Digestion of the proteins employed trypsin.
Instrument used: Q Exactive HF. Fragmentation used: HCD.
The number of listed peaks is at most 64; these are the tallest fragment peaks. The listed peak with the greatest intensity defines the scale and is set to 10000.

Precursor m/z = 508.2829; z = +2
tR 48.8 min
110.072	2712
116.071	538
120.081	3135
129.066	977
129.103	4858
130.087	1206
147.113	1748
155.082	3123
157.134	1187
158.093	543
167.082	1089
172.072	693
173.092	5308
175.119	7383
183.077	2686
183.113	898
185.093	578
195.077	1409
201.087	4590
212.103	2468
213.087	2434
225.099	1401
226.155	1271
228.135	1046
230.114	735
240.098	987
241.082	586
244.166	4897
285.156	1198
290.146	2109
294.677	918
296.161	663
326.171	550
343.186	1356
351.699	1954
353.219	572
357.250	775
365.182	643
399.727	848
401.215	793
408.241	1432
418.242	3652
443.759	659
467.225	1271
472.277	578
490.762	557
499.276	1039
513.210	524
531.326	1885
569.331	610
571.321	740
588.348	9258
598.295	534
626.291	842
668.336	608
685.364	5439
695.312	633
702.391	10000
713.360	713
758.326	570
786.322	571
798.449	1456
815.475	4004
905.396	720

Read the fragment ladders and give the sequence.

From precursor m/z 508.2829 and charge 2+, the neutral mass comes to 1014.551 Da.

From the C-terminus, the y series, with water plus one proton (19.018) as its origin:
y1 175.119: +156.101 = R
y2 290.146: +115.027 = D
y3 418.242: +128.096 = K
y4 531.326: +113.084 = L/I
y5 588.348: +57.022 = G
y6 702.391: +114.043 = N
y7 815.475: +113.084 = L/I
Last y ion to MH+: 200.08 = a gap that may be A + E (this step gives no order)

These singly charged ions give only part of the sequence: {200.08}LNGLKDR. L stands for leucine or isoleucine, which have the same mass.

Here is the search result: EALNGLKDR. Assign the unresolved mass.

EA weighs 200.080, for the gap of 200.08.
Peptide mass: 1014.546 Da (calculated).

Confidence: 0.99
What each peak is: 175.119 [y1+], 290.146 [y2+], 418.242 [y3+], 531.326 [y4+], 588.348 [y5+], 294.677 [y5++], 702.391 [y6+], 351.699 [y6++], 815.475 [y7+], 408.241 [y7++], 443.759 [y8++], 201.087 [b2+], 158.093 [y1-NH3+], 401.215 [y3-NH3+], 571.321 [y5-NH3+], 685.364 [y6-NH3+], 343.186 [y6-NH3++], 798.449 [y7-NH3+], 399.727 [y7-NH3++], 183.077 [b2-H2O+], 296.161 [b3-H2O+], 467.225 [b5-H2O+], 173.092 [a2+], 499.276 [p-H2O++], 172.072 [internal-NG], 228.135 [internal-LN], 285.156 [internal-LNG]